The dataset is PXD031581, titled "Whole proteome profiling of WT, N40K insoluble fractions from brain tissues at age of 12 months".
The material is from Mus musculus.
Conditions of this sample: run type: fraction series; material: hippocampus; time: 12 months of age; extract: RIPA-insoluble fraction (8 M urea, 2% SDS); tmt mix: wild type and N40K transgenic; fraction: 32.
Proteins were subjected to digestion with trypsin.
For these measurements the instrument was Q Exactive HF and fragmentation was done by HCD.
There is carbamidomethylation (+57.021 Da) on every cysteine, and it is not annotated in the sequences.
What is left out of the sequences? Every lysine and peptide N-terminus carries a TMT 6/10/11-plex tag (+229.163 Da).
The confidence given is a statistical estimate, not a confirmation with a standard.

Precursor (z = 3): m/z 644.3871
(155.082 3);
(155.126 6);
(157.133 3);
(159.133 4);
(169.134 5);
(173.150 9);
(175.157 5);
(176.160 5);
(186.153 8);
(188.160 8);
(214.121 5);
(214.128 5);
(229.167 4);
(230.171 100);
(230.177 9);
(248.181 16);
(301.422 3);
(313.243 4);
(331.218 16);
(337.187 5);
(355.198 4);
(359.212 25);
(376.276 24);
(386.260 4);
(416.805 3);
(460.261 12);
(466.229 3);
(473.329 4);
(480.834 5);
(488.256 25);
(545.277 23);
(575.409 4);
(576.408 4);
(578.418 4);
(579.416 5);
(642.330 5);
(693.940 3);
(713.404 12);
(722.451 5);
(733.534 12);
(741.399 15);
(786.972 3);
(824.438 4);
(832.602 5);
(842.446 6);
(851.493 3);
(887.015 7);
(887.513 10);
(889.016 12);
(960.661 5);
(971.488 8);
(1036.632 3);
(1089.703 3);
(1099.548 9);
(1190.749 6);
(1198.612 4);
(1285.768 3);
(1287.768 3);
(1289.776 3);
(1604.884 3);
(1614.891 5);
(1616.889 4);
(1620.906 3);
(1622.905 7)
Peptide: EEGPVTEQVKK 0.99
PTMs: only the fixed ones | Intensity explained: 64% | Neutral mass: 1930.139 Da
Matched peaks: 155.08 internal-GP | 230.17 cleaved tag | 331.22 a1 | 355.20 internal-GPVT | 359.21 b1 | 376.28 y1 | 416.81 y3^2+ | 460.26 a2 | 480.83 y4^2+ | 488.26 b2 | 545.28 b3 | 642.33 b4 | 693.94 y8^2+ | 713.40 a5 | 722.45 y9^2+ | 733.53 y2 | 741.40 b5 | 786.97 y10^2+ | 824.44 b6-18 | 832.60 y3 | 842.45 b6 | 960.66 y4 | 971.49 b7 | 1089.70 y5 | 1099.55 b8 | 1190.75 y6 | 1198.61 b9